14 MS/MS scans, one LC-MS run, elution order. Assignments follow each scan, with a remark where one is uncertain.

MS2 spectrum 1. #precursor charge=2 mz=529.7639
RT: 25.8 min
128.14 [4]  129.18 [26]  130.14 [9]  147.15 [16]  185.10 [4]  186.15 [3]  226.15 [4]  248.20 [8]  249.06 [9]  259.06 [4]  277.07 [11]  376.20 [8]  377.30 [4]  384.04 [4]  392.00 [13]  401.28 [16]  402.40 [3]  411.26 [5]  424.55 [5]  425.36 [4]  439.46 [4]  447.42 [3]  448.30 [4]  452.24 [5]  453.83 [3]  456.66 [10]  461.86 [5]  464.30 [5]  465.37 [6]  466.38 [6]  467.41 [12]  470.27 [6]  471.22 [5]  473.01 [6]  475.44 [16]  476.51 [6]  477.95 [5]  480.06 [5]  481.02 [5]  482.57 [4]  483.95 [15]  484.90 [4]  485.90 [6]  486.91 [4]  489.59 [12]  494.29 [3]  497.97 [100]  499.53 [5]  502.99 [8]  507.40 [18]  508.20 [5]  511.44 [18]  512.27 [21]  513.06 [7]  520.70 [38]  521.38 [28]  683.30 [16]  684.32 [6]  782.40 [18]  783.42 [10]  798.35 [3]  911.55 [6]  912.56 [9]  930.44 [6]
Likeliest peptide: M[Oxidation]EVK[Carbamidomethyl]SYTK (prob. 0.90)
Monoisotopic mass: 1057.5114 Da | Mass error: +1.7 ppm | Backbone bonds with an ion: 6 of 7
Interpreted peaks: 520.70 -> precursor-H2O++, 129.18 -> y1-H2O+, 782.40 -> y6+, 683.30 -> y5+, 147.15 -> y1+, 392.00 -> y6++, 277.07 -> b2+, 783.42 -> y6+ iso1, 456.66 -> b7++ or y7++, 912.56 -> b7+, 249.06 -> a2+, 376.20 -> b3+, 248.20 -> y2+, 911.55 -> y7+, 684.32 -> y5+ iso1, 411.26 -> y3+, 259.06 -> b2-H2O+

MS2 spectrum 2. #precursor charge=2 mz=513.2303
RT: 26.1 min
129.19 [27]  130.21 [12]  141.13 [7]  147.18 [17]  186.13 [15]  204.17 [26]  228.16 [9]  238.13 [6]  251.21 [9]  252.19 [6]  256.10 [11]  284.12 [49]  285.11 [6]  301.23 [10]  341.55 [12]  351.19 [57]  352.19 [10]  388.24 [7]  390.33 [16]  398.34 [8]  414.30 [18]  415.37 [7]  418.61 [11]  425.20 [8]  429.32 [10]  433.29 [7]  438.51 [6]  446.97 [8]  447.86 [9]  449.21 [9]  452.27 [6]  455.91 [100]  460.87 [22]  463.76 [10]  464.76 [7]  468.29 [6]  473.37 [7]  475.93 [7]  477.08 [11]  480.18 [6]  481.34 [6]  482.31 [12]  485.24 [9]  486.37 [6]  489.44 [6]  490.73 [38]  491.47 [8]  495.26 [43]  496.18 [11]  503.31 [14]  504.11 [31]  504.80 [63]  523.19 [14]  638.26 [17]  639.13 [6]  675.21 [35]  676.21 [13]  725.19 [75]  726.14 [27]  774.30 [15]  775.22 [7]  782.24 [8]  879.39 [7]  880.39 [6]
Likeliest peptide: DK[Carbamidomethyl]SDGDFGK (prob. 0.70)
Interpreted peaks: 455.91 -> y8++, 725.19 -> y7+, 351.19 -> y3+, 284.12 -> b2-NH3+, 675.21 -> b6+, 504.11 -> precursor-H2O++, 726.14 -> y7+ iso1, 204.17 -> y2+, 147.18 -> y1+, 638.26 -> y6+, 186.13 -> y2-H2O+, 503.31 -> b4+, 523.19 -> y5+, 676.21 -> b6+ iso1, 301.23 -> b2+, 352.19 -> y3+ iso1, 485.24 -> b4-H2O+, 449.21 -> y4-NH3+, 879.39 -> b8+, 388.24 -> b3+, 639.13 -> y6+ iso1

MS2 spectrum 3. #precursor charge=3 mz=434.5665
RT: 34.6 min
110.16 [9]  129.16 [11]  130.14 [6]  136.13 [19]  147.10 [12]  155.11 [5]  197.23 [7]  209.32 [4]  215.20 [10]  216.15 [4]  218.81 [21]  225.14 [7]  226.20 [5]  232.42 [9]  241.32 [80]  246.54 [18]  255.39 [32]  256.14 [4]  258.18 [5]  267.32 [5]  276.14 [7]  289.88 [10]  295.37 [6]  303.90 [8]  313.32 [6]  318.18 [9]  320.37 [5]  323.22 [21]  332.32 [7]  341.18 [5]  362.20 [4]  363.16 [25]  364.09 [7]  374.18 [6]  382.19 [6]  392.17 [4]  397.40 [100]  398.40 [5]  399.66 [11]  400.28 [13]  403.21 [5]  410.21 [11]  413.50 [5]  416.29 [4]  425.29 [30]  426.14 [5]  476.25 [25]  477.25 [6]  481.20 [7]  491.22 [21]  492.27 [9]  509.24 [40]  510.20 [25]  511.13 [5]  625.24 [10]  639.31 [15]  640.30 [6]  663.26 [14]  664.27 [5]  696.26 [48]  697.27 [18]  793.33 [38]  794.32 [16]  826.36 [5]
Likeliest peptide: HK[Carbamidomethyl]SVPGYLSEK (prob. 0.45); else [Carbamidomethyl]-HKSVPGYLSEK (prob. 0.15); else H[Carbamidomethyl]KSVPGYLSEK (prob. 0.15)
Interpreted peaks under the best match: 397.40 -> y7++, 696.26 -> y6+, 509.24 -> b4+, 793.33 -> y7+, 255.39 -> b4++, 363.16 -> y3+, 476.25 -> y4+, 491.22 -> b4-H2O+, 323.22 -> b2+ or b6-H2O++, 136.13 -> Imm-Y, 697.27 -> y6+ iso1, 794.32 -> y7+ iso1, 639.31 -> y5+, 663.26 -> b6+, 147.10 -> y1+, 410.21 -> b3+, 129.16 -> y1-H2O+, 364.09 -> y3+ iso1, 332.32 -> b6++, 276.14 -> y2+, 640.30 -> y5+ iso1, 477.25 -> y4+ iso1, 382.19 -> a3+, 258.18 -> y2-H2O+, 320.37 -> y5++, 826.36 -> b7+, 664.27 -> b6+ iso1, 392.17 -> b3-H2O+

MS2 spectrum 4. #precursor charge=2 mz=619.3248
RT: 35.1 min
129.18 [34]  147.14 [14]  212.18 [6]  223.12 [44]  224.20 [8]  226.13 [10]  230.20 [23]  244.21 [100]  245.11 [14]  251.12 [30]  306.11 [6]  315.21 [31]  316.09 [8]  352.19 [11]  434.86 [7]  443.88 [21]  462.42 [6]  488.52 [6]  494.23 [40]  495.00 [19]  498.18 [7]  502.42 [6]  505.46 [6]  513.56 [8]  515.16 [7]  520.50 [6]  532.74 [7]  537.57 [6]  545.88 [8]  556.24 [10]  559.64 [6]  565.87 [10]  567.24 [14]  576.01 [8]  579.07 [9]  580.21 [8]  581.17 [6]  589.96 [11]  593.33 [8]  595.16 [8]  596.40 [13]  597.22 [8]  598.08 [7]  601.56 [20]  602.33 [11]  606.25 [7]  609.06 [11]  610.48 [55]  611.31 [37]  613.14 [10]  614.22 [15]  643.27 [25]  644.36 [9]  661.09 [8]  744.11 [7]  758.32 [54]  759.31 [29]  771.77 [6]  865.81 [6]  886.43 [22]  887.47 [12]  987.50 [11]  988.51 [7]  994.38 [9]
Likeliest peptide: SYTKN[Deamidated]NTIAPK (prob. 0.90); else SYTKNN[Deamidated]TIAPK (prob. 0.10)
Monoisotopic mass: 1236.6350 Da | Mass error: +0.0 ppm | Backbone bonds with an ion: 8 of 10
Interpreted peaks under the best match: 244.21 -> y2+, 610.48 -> precursor-H2O++, 758.32 -> y7+, 223.12 -> a2+, 494.23 -> y9++, 129.18 -> y1-H2O+, 315.21 -> y3+, 251.12 -> b2+, 759.31 -> y7+ iso1, 643.27 -> y6+, 886.43 -> y8+, 443.88 -> y8++, 147.14 -> y1+, 887.47 -> y8+ iso1, 352.19 -> b3+, 987.50 -> y9+, 226.13 -> y2-H2O+, 644.36 -> y6+ iso1, 994.38 -> b9+, 576.01 -> y10++, 595.16 -> b5+, 988.51 -> y9+ iso1, 434.86 -> y8-H2O++

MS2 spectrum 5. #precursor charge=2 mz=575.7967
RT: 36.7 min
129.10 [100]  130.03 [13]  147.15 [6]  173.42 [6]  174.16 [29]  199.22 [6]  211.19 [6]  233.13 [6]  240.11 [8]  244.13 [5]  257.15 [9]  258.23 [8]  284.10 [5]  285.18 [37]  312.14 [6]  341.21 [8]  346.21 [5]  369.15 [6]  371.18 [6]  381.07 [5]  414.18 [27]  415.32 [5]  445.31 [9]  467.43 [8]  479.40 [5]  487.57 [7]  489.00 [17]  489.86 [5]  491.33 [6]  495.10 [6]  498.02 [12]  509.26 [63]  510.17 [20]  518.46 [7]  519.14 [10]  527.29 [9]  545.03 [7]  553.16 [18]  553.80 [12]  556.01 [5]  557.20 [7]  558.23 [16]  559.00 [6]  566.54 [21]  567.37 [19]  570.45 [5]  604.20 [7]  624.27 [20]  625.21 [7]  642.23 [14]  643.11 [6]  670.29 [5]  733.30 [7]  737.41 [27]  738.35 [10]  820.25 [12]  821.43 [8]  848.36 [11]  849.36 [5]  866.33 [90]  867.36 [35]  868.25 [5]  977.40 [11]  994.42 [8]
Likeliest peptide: [Carbamidomethyl]-VQELDPAGHK (prob. 0.85)
Monoisotopic mass: 1149.5778 Da | Mass error: +0.9 ppm | Backbone bonds with an ion: 8 of 9
Interpreted peaks: 129.10 -> a1+, 866.33 -> y8+, 509.26 -> y5+, 285.18 -> b2+, 414.18 -> b3+, 737.41 -> y7+, 624.27 -> y6+ or b5-H2O+, 642.23 -> b5+, 498.02 -> y9++, 848.36 -> y8-H2O+, 977.40 -> y9-NH3+, 738.35 -> y7+ iso1, 527.29 -> b4+, 257.15 -> a2+, 994.42 -> y9+, 341.21 -> y3+, 147.15 -> y1+, 369.15 -> y7++, 643.11 -> b5+ iso1, 415.32 -> b3+ iso1, 284.10 -> y2+

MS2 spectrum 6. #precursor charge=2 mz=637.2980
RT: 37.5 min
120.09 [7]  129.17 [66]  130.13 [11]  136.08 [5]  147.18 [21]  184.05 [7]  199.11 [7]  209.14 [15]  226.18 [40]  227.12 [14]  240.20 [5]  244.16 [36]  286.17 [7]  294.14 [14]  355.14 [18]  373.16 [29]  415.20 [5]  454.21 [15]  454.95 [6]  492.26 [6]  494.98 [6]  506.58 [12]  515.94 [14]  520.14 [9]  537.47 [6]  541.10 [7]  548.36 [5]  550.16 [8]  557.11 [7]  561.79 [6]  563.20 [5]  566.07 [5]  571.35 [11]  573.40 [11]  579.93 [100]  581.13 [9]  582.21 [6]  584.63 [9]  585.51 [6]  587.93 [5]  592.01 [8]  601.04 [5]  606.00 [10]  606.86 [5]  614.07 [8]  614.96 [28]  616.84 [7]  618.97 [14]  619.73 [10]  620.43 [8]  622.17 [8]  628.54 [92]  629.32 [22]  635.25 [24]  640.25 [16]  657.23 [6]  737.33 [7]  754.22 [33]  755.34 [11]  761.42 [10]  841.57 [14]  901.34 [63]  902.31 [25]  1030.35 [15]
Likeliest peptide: DKEFDK[Carbamidomethyl]C[Carbamidomethyl]FK (prob. 0.75)
Interpreted peaks: 579.93 -> y8++, 628.54 -> precursor-H2O++, 129.17 -> y1-H2O+, 901.34 -> y6+, 226.18 -> b2-H2O+, 244.16 -> b2+, 754.22 -> y5+, 373.16 -> b3+, 902.31 -> y6+ iso1, 635.25 -> b5+, 147.18 -> y1+, 355.14 -> b3-H2O+, 1030.35 -> y7+, 454.21 -> y3+, 515.94 -> y7++, 294.14 -> y2+, 755.34 -> y5+ iso1, 520.14 -> b4+, 737.33 -> y5-NH3+, 120.09 -> Imm-F, 492.26 -> a4+

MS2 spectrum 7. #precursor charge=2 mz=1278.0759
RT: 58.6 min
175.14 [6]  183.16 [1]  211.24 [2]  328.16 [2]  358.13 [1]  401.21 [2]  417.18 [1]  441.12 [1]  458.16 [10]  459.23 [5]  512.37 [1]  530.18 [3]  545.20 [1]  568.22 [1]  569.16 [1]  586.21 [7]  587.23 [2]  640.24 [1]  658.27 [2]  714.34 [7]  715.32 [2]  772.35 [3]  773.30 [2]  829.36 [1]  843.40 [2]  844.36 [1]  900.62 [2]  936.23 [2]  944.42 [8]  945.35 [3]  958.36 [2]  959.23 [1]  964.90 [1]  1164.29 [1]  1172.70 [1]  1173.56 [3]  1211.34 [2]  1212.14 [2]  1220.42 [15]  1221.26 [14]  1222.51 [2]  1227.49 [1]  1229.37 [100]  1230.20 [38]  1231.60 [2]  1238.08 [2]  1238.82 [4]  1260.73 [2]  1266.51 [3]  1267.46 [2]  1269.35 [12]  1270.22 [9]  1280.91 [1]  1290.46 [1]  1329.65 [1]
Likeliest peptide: LPFTAGANGEQKDS[Phospho]DTEKQGPER (prob. 0.90)
Monoisotopic mass: 2554.1337 Da | Mass error: +1.4 ppm | Backbone bonds with an ion: 12 of 22
Interpreted peaks: 1229.37 -> precursor-H3PO4++, 1269.35 -> precursor-H2O++, 458.16 -> y4+, 944.42 -> y8+, 586.21 -> y5+, 714.34 -> y6+, 175.14 -> y1+, 459.23 -> b4+, 945.35 -> y8+ iso1, 772.35 -> b8+, 530.18 -> b5+, 658.27 -> b7+, 843.40 -> y7+, 958.36 -> b10+, 401.21 -> y3+, 715.32 -> y6+ iso1, 773.30 -> b8+ iso1, 844.36 -> y7+ iso1, 959.23 -> b10+ iso1

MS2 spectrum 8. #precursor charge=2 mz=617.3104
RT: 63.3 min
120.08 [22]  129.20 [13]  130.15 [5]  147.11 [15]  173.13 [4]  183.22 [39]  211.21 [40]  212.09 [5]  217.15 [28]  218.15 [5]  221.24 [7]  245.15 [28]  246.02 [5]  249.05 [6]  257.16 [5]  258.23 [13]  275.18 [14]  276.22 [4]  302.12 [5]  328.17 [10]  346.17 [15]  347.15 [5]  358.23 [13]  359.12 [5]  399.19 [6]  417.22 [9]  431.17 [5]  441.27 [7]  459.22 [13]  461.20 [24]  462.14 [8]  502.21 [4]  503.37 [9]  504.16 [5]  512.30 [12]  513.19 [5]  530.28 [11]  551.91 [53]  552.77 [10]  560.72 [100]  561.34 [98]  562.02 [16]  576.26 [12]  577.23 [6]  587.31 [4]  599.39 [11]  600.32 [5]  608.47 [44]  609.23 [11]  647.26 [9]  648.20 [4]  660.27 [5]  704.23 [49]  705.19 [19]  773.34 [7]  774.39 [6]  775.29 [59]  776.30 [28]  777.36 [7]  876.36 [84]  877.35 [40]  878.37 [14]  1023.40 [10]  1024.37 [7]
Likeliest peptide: LPFTAGAN[Deamidated]GEQK (prob. 0.98)
Monoisotopic mass: 1232.6037 Da | Mass error: +2.0 ppm | Backbone bonds with an ion: 10 of 11
Interpreted peaks: 560.72 -> y11++, 876.36 -> y9+, 775.29 -> y8+, 551.91 -> y11-H2O++, 704.23 -> y7+, 608.47 -> precursor-H2O++, 211.21 -> b2+, 877.35 -> y9+ iso1, 183.22 -> a2+, 776.30 -> y8+ iso1, 461.20 -> y4+, 120.08 -> Imm-F, 705.19 -> y7+ iso1, 147.11 -> y1+, 275.18 -> y2+, 459.22 -> b4+, 358.23 -> b3+, 512.30 -> b5-H2O+, 576.26 -> y5+, 530.28 -> b5+, 1023.40 -> y10+, 647.26 -> y6+, 503.37 -> y10-H2O++, 462.14 -> y4+ iso1, 773.34 -> b8+, 441.27 -> b4-H2O+, 1024.37 -> y10+ iso1, 431.17 -> a4+, 257.16 -> y2-H2O+, 513.19 -> b5-H2O+ iso1, 587.31 -> b6+, 502.21 -> a5+, 648.20 -> y6+ iso1

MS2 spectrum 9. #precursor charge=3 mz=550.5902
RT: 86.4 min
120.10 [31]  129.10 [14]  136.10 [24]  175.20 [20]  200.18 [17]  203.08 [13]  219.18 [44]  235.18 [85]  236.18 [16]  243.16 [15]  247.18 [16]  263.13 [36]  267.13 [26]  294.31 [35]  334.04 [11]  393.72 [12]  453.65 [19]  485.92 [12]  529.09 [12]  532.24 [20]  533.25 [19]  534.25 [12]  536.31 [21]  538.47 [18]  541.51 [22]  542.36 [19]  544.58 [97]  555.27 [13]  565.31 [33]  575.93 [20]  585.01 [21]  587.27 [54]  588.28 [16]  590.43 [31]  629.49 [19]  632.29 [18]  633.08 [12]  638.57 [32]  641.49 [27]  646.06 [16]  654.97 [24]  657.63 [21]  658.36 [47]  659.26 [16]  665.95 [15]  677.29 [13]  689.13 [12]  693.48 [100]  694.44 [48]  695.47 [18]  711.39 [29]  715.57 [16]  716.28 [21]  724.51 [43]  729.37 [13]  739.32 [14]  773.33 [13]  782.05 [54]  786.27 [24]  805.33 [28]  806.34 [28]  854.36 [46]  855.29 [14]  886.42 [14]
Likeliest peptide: SDGDFGK[Carbamidomethyl]GLEPWER (prob. 0.60); else SDGDFGKGLE[Carbamidomethyl]PWER (prob. 0.05)
Interpreted peaks under the best match: 544.58 -> precursor-H2O+++, 587.27 -> y4+, 782.05 -> y13++, 724.51 -> y12++, 294.31 -> y4++, 638.57 -> y10++, 120.10 -> Imm-F, 536.31 -> y8++, 716.28 -> y5+, 532.24 -> b10++, 175.20 -> y1+, 588.28 -> y4+ iso1, 886.42 -> y7+, 203.08 -> b2+

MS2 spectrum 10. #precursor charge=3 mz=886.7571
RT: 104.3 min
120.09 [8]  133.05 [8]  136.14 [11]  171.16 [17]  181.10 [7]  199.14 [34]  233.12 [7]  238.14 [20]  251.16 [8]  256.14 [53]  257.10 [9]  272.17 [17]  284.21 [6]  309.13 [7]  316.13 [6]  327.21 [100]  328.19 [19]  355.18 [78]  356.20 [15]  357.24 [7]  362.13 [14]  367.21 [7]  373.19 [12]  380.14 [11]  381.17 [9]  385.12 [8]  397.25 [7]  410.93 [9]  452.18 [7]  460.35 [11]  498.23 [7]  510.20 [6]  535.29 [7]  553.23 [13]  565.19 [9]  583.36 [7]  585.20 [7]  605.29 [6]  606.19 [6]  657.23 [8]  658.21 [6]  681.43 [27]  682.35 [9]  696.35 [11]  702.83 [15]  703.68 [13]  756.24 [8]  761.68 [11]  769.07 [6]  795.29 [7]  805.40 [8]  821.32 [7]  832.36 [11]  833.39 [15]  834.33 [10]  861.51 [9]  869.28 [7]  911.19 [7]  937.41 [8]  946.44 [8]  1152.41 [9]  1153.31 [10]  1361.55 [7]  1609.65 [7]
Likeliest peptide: PTGVPTPTSVLSC[Carbamidomethyl]PSYEEVM[Oxidation]HTPR (prob. 0.99)
Monoisotopic mass: 2657.2465 Da | Mass error: +1.1 ppm | Backbone bonds with an ion: 14 of 23
Interpreted peaks: 327.21 -> a4+, 355.18 -> b4+, 256.14 -> b3+, 199.14 -> b2+, 681.43 -> y11++, 238.14 -> b3-H2O+, 171.16 -> a2+, 272.17 -> y2+, 702.83 -> y18+++, 553.23 -> b6+, 373.19 -> y3+, 761.68 -> y12++, 136.14 -> Imm-Y, 1152.41 -> y20++, 861.51 -> y14++, 937.41 -> b10+, 756.24 -> y6+, 657.23 -> y5+, 452.18 -> b5+, 1361.55 -> y11+, 181.10 -> b2-H2O+, 911.19 -> y15++, 535.29 -> b6-H2O+, 510.20 -> y4+

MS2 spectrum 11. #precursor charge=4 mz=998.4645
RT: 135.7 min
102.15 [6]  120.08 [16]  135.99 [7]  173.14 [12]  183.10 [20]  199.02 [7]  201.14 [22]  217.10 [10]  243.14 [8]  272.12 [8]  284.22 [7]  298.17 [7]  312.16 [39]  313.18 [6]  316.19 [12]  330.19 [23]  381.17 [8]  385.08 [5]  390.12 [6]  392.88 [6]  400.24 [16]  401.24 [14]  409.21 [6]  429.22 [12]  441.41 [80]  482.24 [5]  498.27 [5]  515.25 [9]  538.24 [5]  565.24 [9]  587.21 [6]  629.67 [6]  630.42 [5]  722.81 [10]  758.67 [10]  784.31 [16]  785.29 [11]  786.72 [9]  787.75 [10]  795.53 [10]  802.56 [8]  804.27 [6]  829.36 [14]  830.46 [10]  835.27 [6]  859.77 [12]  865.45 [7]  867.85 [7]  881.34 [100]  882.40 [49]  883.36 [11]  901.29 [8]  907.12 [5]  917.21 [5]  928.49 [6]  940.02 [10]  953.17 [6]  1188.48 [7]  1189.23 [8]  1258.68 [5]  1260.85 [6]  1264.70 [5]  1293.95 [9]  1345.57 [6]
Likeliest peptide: ISEVSSDS[Phospho]FTDRGQEPGLTAFLEVSFTEPPGDDKPR (prob. 0.35); else ISEVSS[Phospho]DSFTDRGQEPGLTAFLEVSFTEPPGDDKPR (prob. 0.30); else ISEVS[Phospho]SDSFTDRGQEPGLTAFLEVSFTEPPGDDKPR (prob. 0.15); else ISEVSSDSFT[Phospho]DRGQEPGLTAFLEVSFTEPPGDDKPR (prob. 0.10)
Interpreted peaks under the best match: 881.34 -> y8+, 441.41 -> y8++, 882.40 -> y8+ iso1, 312.16 -> b3-H2O+, 330.19 -> b3+, 201.14 -> b2+, 183.10 -> b2-H2O+, 120.08 -> Imm-F, 400.24 -> y3+, 784.31 -> y7+, 173.14 -> a2+, 859.77 -> b15++ or b16-H3PO4++, 429.22 -> b4+, 795.53 -> b14++, 758.67 -> y21+++, 515.25 -> y4+, 272.12 -> y2+, 1345.57 -> y12+, 392.88 -> y7++, 1258.68 -> y11+

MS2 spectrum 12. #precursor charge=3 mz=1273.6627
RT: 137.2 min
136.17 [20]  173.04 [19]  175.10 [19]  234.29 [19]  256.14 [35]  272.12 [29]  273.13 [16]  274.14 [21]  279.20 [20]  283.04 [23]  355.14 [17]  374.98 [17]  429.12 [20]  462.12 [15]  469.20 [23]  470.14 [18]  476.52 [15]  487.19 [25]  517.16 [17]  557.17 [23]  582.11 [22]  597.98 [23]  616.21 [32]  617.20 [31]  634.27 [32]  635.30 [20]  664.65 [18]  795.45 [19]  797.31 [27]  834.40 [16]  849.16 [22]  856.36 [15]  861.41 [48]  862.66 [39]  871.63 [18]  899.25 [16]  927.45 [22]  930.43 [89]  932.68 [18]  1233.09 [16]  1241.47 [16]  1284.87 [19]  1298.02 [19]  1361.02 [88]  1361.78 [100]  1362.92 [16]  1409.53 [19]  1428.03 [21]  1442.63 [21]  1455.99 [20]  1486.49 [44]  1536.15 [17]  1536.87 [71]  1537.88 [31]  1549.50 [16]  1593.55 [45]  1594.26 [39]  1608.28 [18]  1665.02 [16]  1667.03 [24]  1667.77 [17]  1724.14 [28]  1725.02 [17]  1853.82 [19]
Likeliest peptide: TATVNFITSYPGSSYIFVQ[Deamidated]ESPTPQIKPEYLALR (prob. 0.30); else TATVNFITSYPGSSYIFVQESPTPQIKPEYLALR via the M+1 peak (prob. 0.25); else TATVNFITSYPGSSYIFVQESPTPQ[Deamidated]IKPEYLALR (prob. 0.25)
Interpreted peaks under the best match: 1361.02 -> y24++, 1536.87 -> y27++, 861.41 -> y7+, 1593.55 -> y28++, 1486.49 -> y26++, 256.14 -> b3-H2O+, 634.27 -> b6+, 616.21 -> b6-H2O+ or y10++, 1724.14 -> y30++, 487.19 -> b5+, 1667.03 -> y29++, 469.20 -> b5-H2O+, 274.14 -> b3+, 1442.63 -> y25++, 136.17 -> Imm-Y, 173.04 -> b2+, 795.45 -> b15++, 175.10 -> y1+, 1409.53 -> b14-NH3+, 664.65 -> y11++, 871.63 -> y15++, 355.14 -> b4-H2O+

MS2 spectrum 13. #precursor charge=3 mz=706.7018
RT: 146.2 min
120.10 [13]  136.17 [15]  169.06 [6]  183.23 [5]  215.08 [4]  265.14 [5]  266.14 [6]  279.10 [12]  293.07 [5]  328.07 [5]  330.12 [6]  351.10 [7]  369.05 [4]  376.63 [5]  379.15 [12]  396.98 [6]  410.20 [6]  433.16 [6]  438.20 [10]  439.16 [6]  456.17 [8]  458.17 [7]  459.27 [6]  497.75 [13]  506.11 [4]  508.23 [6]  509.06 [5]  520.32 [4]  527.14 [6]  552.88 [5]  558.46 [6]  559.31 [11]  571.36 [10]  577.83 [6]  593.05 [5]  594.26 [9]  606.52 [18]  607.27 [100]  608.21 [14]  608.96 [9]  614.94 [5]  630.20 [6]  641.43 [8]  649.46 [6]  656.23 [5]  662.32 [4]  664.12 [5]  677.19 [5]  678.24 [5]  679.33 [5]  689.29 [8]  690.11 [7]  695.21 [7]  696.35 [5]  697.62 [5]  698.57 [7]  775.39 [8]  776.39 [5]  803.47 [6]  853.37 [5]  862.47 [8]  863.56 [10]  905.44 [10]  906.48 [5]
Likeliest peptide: EYYAPAPLPPGVSGFLPWR via the M+1 peak (prob. 0.99)
Monoisotopic mass: 2116.0782 Da | Backbone bonds with an ion: 10 of 18
Interpreted peaks: 607.27 -> y11++, 136.17 -> Imm-Y, 120.10 -> Imm-F, 438.20 -> b3-H2O+, 905.44 -> b8+, 571.36 -> y4+, 775.39 -> y6+, 456.17 -> b3+, 862.47 -> y7+, 458.17 -> y3+, 695.21 -> b6+, 558.46 -> y10++, 527.14 -> b4+, 776.39 -> y6+ iso1, 293.07 -> b2+, 906.48 -> b8+ iso1, 265.14 -> a2+

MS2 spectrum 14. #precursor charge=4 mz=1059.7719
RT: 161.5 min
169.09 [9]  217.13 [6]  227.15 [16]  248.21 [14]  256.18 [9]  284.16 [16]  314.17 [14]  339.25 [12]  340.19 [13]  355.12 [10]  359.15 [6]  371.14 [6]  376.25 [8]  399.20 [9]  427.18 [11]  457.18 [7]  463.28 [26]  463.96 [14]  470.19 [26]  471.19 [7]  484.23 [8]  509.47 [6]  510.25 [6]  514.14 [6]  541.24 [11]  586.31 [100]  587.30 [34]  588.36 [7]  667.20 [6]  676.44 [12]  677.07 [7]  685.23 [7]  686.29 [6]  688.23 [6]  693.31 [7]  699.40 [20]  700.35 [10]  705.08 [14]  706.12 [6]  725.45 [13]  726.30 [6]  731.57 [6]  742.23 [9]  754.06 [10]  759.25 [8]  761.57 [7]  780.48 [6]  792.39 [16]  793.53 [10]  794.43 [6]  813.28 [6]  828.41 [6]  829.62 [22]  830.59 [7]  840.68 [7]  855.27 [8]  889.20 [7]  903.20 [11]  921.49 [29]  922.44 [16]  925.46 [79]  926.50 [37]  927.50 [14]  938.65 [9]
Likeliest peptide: GLSHLGQVEPVPWADAFAGPEDDLDLGPFS[Phospho]LPELPLQTK (prob. 0.85)
Monoisotopic mass: 4235.0504 Da | Mass error: +1.9 ppm | Backbone bonds with an ion: 14 of 38
Interpreted peaks: 586.31 -> y5+, 925.46 -> y8+, 926.50 -> y8+ iso1, 587.30 -> y5+ iso1, 921.49 -> b9+, 463.28 -> y8++, 829.62 -> b16++, 699.40 -> y6+, 792.39 -> b8+, 922.44 -> b9+ iso1, 705.08 -> y13-H3PO4++, 248.21 -> y2+, 725.45 -> y12++, 903.20 -> b17++, 793.53 -> b8+ iso1, 700.35 -> y6+ iso1, 754.06 -> y13++, 938.65 -> b18++, 376.25 -> y3+, 693.31 -> b7+, 761.57 -> y14-H3PO4++, 359.15 -> y3-NH3+, 828.41 -> y7+

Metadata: Enzyme used for proteolysis: trypsin. These are HCD spectra. Low-resolution MS/MS; allow 0.5 m/z on fragment masses.